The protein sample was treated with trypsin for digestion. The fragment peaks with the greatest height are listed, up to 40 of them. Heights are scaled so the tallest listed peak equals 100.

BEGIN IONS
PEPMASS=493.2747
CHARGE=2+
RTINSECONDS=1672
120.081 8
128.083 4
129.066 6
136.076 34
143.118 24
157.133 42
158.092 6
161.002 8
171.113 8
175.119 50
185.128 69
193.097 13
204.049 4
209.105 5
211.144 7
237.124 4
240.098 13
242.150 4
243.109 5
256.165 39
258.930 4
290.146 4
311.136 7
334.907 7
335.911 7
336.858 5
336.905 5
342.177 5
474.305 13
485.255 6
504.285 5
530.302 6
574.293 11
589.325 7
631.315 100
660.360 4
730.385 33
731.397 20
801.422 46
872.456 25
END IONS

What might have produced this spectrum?
IAAVGGQVDR
Estimated probability: 99%
Runners-up: none in contention

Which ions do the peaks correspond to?
* 175.119 = y1
* 290.146 = y2
* 574.293 = y5
* 631.315 = y6
* 730.385 = y7
* 801.422 = y8
* 872.456 = y9
* 185.128 = b2
* 256.165 = b3
* 158.092 = y1-NH3
* 157.133 = a2
* 143.118 = internal-AV-CO
* 171.113 = internal-AV
* 242.150 = internal-AAV
* 243.109 = internal-GGQ
* 342.177 = internal-VGGQ

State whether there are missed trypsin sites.
No missed sites.

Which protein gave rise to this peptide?
SPTBN1 protein (PTSG_09545, F2ULB1, Salpingoeca rosetta), residues 2113 to 2122.